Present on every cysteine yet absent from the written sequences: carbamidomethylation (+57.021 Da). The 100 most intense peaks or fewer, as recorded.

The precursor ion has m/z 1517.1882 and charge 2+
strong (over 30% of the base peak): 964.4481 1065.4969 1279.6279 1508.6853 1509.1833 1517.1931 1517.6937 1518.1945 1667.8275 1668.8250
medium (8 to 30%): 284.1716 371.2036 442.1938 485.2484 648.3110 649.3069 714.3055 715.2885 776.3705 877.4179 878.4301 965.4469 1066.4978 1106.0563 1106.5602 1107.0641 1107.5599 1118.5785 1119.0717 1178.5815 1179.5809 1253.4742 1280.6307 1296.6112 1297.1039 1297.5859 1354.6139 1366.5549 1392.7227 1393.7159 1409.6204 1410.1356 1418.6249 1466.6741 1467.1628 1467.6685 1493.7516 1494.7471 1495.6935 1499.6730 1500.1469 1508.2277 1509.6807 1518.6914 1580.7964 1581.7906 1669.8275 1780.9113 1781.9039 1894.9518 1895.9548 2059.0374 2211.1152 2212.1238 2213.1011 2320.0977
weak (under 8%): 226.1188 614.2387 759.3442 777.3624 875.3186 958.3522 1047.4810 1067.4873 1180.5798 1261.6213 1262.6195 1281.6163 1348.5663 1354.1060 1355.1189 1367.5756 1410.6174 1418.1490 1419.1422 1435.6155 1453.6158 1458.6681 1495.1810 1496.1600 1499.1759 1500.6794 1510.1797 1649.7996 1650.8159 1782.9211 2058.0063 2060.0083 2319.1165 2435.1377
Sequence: TPQN(deam)SADCTYNLSSTLTLTSTQYNSHK
Confidence in the match: high, 98%
Other contenders: nothing close
Theoretical neutral mass: 3032.3669 Da
Backbone bonds with an ion: 23 of 26
Precursor neutral mass: 3032.362 Da
Residues the ladder does not order: S5-D7, H26-K27
Assigned peaks: int(PQ) (226.1188), y2 (284.1716), y3 (371.2036), b4 (442.1938), y4 (485.2484), int(PQN(deam)SAD) (614.2387), y5 (648.3110), b7 (715.2885), y6-NH3 (759.3442), y6 (776.3705), b8 (875.3186), y7 (877.4179), b9-H2O (958.3522), y8 (964.4481), y8 iso1 (965.4469), y9-H2O (1047.4810), y9 (1065.4969), y9 iso1 (1066.4978), y10 (1178.5815), y10 iso1 (1179.5809), y10 iso2 (1180.5798), b11 (1253.4742), y11-H2O (1261.6213), y11-NH3 (1262.6195), y11 (1279.6279), y11 iso1 (1280.6307), y23^2 (1296.6112), y23^2 iso1 (1297.1039), b12-H2O (1348.5663), y24^2 (1354.1060), y24^2 iso1 (1354.6139), y24^2 iso2 (1355.1189), b12 (1366.5549), y12 (1392.7227), y12 iso1 (1393.7159), y25-NH3^2 (1409.6204), y25^2 (1418.1490), b26-NH3^2 (1435.6155), y26^2 (1466.6741), y13 (1493.7516), y13 iso1 (1494.7471), prec-NH3^2 (1508.6853), prec-NH3^2 iso1 (1509.1833), prec-NH3^2 iso2 (1509.6807), prec-NH3^2 iso3 (1510.1797), prec^2 (1517.1931), prec^2 iso1 (1517.6937), prec^2 iso2 (1518.1945), prec^2 iso3 (1518.6914), y14 (1580.7964), y14 iso1 (1581.7906), y15-H2O (1649.7996), y15-NH3 (1650.8159), y15 (1667.8275), y15 iso1 (1668.8250), y15 iso2 (1669.8275), y16 (1780.9113), y16 iso1 (1781.9039), y16 iso2 (1782.9211), y17 (1894.9518), y17 iso1 (1895.9548), y18 (2058.0063), y20 (2319.1165)

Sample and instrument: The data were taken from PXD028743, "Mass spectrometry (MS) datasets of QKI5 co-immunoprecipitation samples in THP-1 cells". The biological source of the sample is Homo sapiens. Sample details: strain: THP-1; material: nuclear lysate; treatment: anti-QKI5 immunoprecipitation. Protein digestion was performed with trypsin. Fragment spectra were generated by HCD and measured on Q Exactive.